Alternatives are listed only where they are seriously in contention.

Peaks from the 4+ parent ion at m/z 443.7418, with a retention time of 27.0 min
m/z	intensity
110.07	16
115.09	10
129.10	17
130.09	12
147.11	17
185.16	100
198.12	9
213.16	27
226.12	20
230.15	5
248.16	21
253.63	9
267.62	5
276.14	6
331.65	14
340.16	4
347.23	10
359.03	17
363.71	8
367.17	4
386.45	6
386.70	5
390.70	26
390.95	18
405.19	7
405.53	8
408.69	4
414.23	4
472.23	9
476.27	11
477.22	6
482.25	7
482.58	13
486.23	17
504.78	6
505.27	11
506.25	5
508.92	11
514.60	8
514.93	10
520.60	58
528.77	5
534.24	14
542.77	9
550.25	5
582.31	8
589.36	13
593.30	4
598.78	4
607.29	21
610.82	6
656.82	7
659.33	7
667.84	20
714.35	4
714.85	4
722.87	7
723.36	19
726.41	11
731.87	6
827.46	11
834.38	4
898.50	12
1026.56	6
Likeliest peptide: LVPQNGHQATHLEVTK
Probability correct: 99%
Chemical formula: C77H126N24O24
Precursor error: +0.2 ppm
Intensity explained: 68%
Bond coverage: 14 of 15
Protein match: Dipeptidase 3 (DPEP3, Q9H4B8)
Observed mass: 1770.938 Da
Order not fixed by the main ion series: L1-V2
Assignments:
* 185.16 = a2+
* 520.60 = y14+++
* 213.16 = b2+
* 390.70 = y14++++
* 248.16 = y2+
* 226.12 = internal-PQ
* 667.84 = y12++
* 723.36 = y13-NH3++
* 390.95 = y14++++ iso1
* 129.10 = y1-H2O+
* 147.11 = y1+
* 110.07 = H immonium
* 534.24 = internal-PQNGH
* 589.36 = y5+
* 130.09 = y1-NH3+
* 898.50 = y8+
* 827.46 = y7+
* 726.41 = y6+
* 476.27 = y4+
* 505.27 = y9-NH3++
* 347.23 = y3+
* 198.12 = internal-PQ-CO
* 363.71 = y6++
* 582.31 = y10++
* 722.87 = y13-H2O++
* 659.33 = y12-NH3++
* 1026.56 = y9+
* 504.78 = y9-H2O++
* 731.87 = y13++
* 610.82 = y11++
* 230.15 = y2-H2O+
* 414.23 = y7++
* 340.16 = internal-PQN

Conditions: This sample is of Homo sapiens origin. The fragmentation method was HCD.